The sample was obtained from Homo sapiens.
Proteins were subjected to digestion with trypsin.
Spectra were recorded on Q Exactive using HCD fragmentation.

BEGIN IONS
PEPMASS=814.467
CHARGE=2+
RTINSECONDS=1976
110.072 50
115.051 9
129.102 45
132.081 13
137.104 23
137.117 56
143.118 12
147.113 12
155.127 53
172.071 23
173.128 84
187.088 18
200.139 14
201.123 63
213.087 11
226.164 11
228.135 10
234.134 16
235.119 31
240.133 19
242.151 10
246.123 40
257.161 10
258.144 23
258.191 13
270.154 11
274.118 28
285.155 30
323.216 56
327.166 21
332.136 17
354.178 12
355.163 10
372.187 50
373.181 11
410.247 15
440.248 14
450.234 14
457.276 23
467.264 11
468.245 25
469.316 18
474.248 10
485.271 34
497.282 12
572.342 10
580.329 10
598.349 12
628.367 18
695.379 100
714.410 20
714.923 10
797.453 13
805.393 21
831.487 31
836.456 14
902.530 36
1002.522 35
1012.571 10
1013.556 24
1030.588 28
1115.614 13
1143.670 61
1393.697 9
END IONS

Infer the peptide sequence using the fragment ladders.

The precursor at m/z 814.467, charge 2+, has a neutral mass of 1626.919 Da.

y ladder as read from the C-terminus, with water plus a proton (19.018) as the base:
y1 155.127: +136.109 = K(+8.01)
y2 226.164: +71.037 = A
y3 323.216: +97.052 = P
y4 410.247: +87.031 = S
y5 497.282: +87.035 = S
y7 695.379: +198.097 = a gap (could be P + T, in either order)
y8 831.487: +136.108 = K(+8.01)
y9 902.530: +71.043 = A
y10 1030.588: +128.058 = Q
y11 1143.670: +113.082 = L/I
Step from the last y ion to MH+: 484.26 = a gap (residues unknown)

The b series is read from the N-terminus and starts from a proton (1.007):
b2 201.123: +200.116 = a gap (could be L/I + S, or T + V, in either order)
b3 258.144: +57.021 = G
b4 372.187: +114.043 = N
b5 485.271: +113.084 = L/I
b6 598.349: +113.078 = L/I
b8 797.453: +199.104 = a gap (could be A + Q, in either order)

So far the sequence reads (200.116 Da)GNLLQAK(+8)(198.097 Da)SSPAK(+8), with masses in place of the unread parts. L = Leu or Ile.

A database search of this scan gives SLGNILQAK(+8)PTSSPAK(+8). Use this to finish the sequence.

200.116 = SL (calculated 200.116)
198.097 = PT (calculated 198.100)
Its calculated mass is 1626.928 Da, and the precursor gives 1626.919.

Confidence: confident, 99%
Labelled peaks: y1-H2O (137.12) | y1 (155.13) | int. GN (172.07) | a2 (173.13) | int. NI-CO (200.14) | b2 (201.12) | y2 (226.16) | int. NI (228.14) | b3-H2O (240.13) | int. LQ (242.15) | b3 (258.14) | int. LGN (285.16) | y3 (323.22) | b4-H2O (354.18) | b4-NH3 (355.16) | b4 (372.19) | y4 (410.25) | a5 (457.28) | b5-H2O (467.26) | b5-NH3 (468.25) | b5 (485.27) | y5 (497.28) | y11++ (572.34) | b6 (598.35) | y7 (695.38) | y14++ (714.41) | b8 (797.45) | y8 (831.49) | y9 (902.53) | y10-H2O (1012.57) | y10-NH3 (1013.56) | y10 (1030.59) | y11 (1143.67)